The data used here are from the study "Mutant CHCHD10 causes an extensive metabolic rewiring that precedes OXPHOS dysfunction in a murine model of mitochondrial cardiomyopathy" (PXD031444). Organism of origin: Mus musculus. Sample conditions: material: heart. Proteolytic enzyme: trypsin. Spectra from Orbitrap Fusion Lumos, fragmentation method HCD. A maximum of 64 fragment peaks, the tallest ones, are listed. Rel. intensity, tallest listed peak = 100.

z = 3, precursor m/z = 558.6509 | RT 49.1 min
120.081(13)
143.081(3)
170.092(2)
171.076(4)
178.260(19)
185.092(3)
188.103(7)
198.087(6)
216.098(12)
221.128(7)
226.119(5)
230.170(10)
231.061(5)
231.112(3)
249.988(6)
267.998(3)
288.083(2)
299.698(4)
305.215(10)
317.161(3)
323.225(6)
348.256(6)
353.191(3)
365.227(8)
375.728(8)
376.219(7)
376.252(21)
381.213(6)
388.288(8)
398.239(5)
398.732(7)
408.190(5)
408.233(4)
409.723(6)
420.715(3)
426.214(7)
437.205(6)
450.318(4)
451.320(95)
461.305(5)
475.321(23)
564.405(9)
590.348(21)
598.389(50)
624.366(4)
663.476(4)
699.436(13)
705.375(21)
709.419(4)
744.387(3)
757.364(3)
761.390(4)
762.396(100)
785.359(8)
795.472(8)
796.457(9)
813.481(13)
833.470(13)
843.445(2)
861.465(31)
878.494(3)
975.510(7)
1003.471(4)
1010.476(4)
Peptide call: (+304.21)-AVDDGVNTFK(+304.21)
Match confidence: 0.99
Modified residues: a TMTpro tag on the N-terminus and a TMTpro tag on K10
Calculated monoisotopic mass: 1672.9281 Da
Mass error: +1.6 ppm
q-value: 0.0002
Measured neutral mass: 1672.931 Da
Order taken from the database: none
Peak labels: 120.081 = imm. F; 188.103 = internal NT-CO; 198.087 = internal NT-H2O; 216.098 = internal NT; 231.061 = internal DD; 288.083 = internal DDG; 299.698 = y2²⁺; 305.215 = cleaved tag; 348.256 = a1; 376.252 = b1; 398.239 = y4-H2O²⁺; 398.732 = y4-NH3²⁺; 451.320 = y1; 475.321 = b2; 590.348 = b3; 598.389 = y2; 699.436 = y3; 705.375 = b4; 744.387 = b5-H2O; 762.396 = b5; 795.472 = y4-H2O; 796.457 = y4-NH3; 813.481 = y4; 833.470 = a6; 861.465 = b6; 975.510 = b7